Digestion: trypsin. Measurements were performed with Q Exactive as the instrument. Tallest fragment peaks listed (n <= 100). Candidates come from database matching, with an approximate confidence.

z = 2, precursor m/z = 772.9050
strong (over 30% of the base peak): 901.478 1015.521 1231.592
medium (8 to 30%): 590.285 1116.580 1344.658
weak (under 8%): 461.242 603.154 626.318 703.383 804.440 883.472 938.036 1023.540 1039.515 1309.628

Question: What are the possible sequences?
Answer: SLLDTNPTIESQAR
Probability: 0.99

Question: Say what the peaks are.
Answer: 461.242 is y4; 590.285 is y5; 626.318 is b6-18; 703.383 is y6; 883.472 is y8-18; 901.478 is y8; 1015.521 is y9; 1116.580 is y10; 1231.592 is y11; 1344.658 is y12

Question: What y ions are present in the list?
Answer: y4, y5, y6, y8, y9, y10, y11 and y12.

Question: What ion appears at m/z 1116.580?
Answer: The peak at m/z 1116.580 comes from y10, that is, the last 10 residues (TNPTIESQAR), charge 1+.